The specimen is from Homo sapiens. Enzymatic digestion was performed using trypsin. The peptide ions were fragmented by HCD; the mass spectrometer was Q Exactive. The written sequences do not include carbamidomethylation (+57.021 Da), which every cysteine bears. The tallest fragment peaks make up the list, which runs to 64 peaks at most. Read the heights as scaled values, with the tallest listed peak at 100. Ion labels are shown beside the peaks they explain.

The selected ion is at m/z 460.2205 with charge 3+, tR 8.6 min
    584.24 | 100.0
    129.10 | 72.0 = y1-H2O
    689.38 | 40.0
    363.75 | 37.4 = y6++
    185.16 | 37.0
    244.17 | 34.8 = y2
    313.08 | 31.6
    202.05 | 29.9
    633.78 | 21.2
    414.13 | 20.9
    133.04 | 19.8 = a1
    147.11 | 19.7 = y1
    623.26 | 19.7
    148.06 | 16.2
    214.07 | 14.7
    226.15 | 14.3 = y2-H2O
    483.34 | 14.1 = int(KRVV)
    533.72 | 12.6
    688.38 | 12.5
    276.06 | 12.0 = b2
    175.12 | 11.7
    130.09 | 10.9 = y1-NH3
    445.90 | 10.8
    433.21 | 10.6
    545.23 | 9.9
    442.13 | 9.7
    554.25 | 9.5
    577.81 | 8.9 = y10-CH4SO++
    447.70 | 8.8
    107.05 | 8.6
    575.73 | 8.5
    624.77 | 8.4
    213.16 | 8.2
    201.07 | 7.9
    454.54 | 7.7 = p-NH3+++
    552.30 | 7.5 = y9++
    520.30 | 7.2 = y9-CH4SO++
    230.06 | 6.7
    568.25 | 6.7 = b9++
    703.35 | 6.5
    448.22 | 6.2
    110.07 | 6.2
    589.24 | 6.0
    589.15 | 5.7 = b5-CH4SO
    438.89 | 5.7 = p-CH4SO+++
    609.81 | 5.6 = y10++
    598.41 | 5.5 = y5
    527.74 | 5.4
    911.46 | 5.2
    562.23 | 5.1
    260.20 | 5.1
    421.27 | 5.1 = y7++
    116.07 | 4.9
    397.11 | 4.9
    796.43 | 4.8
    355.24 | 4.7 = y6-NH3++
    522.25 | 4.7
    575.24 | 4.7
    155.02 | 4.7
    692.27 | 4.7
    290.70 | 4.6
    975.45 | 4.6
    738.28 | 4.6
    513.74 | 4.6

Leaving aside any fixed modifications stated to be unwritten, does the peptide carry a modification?
Yes, specifically oxidation on M3.

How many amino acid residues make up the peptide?
Residue count: 11.

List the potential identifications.
CDM[Oxidation]DDKRVVPK, very high, 99%

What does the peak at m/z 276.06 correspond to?
The peak at m/z 276.06 comes from b2, that is, the first 2 residues (CD), charge 1+.

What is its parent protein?
Ras-related protein Rab-10 (RAB10, P61026), residues 124 to 134.

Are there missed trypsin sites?
Yes; the enzyme missed 2, after K6 and R7.